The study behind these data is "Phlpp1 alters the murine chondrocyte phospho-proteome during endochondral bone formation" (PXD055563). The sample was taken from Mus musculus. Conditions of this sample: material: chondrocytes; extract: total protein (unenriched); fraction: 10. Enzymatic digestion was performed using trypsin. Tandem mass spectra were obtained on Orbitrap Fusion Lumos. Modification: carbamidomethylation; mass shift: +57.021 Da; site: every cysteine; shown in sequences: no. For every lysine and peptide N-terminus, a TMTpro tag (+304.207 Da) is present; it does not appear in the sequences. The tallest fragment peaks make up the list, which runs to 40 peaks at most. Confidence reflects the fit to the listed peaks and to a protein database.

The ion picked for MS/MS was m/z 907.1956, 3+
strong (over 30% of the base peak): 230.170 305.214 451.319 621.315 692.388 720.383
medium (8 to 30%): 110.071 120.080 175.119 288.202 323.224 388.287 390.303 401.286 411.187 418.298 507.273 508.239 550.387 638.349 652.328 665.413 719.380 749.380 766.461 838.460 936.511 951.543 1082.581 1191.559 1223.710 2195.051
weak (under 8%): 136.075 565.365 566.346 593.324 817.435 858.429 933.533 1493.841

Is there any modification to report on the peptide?
Nope.

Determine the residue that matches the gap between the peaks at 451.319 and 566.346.
That is a gap of 115.027, so it matches aspartate (D) (residue mass 115.027).

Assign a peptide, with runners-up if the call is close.
1. IFGESIMIGVKPCIDK - 99%

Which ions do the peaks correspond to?
451.319  y1
305.214  cleaved tag
418.298  b1
936.511  y5
120.080  Imm-F
838.460  b5
390.303  a1
1082.581  b7
951.543  b6
566.346  y2
565.365  b2
933.533  b6-H2O
Likely interfering peptide: SDNVPPPTDLQFVELTDVK (3+), giving b2 507.273, y2 550.387, b3 621.315, y3 665.413, b4 720.383, y4 766.461, b5 817.435